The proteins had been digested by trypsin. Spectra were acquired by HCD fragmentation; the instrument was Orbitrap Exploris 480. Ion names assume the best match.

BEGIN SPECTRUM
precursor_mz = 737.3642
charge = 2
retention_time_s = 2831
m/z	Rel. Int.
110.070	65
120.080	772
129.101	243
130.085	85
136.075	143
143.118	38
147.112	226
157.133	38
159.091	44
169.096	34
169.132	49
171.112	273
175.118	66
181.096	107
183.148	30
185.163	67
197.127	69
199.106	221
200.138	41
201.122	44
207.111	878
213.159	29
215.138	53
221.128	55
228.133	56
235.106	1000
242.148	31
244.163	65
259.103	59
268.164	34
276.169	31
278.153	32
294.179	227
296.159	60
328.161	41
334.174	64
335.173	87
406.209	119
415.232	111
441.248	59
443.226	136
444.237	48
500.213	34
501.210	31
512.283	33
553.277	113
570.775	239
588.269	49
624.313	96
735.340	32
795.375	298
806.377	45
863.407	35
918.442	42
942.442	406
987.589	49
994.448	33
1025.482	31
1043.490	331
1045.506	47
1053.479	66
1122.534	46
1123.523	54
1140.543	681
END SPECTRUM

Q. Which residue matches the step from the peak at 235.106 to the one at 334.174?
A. The distance between the peaks is 99.068, which fits the residue mass of valine (V), 99.068.

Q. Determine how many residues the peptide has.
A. The peptide has 14 residues.

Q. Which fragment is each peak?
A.
y1 147.112
y2 278.153
y3 335.173
y4 406.209
y5 553.277
y6 624.313
y8 795.375
y9 942.442
y10 1043.490
y11 1140.543
y11^2 570.775
b2 235.106
b3 334.174
y1-H2O 129.101
y1-NH3 130.085
y10-H2O 1025.482
y11-NH3 1123.523
a2 207.111
internal VP-CO 169.132
internal PT-CO 171.112
internal PT-H2O 181.096
internal VP 197.127
internal PT 199.106
Imm-F 120.080

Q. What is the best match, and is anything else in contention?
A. SFVPTFGNAFAGMK
Confidence: 99%
Other contenders: none close

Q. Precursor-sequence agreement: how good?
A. Theoretical m/z 737.3634; mass error +1.1 ppm.

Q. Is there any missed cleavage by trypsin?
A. None present.